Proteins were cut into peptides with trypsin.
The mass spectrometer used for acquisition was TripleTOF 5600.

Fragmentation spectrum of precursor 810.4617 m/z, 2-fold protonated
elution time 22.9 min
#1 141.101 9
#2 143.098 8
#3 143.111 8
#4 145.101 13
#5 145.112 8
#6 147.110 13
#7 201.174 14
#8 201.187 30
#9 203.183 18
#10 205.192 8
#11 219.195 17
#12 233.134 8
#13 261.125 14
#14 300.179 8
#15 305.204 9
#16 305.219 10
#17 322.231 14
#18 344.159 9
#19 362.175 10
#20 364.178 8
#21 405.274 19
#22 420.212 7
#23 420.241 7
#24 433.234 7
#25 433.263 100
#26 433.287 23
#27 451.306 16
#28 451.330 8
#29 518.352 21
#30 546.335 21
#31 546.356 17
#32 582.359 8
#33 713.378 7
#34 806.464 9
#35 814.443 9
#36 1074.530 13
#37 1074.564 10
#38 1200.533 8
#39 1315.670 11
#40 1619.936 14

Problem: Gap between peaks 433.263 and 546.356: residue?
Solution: With a residue mass of 113.084, leucine or isoleucine (L/I) matches the gap of 113.093.

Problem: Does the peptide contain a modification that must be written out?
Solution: Yes, it has an iTRAQ 8-plex tag on the N-terminus and an iTRAQ 8-plex tag on K8.

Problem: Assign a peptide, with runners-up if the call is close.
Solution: (+304.21)-QIPYTMMK(+304.21)
Match probability: 98%

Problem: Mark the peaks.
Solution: 433.26 [b1] | 518.35 [a2] | 405.27 [a1] | 546.36 [b2] | 1074.56 [y6] | 814.44 [y4] | 806.46 [b4] | 582.36 [y2]

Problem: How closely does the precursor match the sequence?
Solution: The theoretical m/z is 810.4591, which gives an error of +3.2 ppm.

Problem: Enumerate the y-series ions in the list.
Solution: y2, y4 and y6.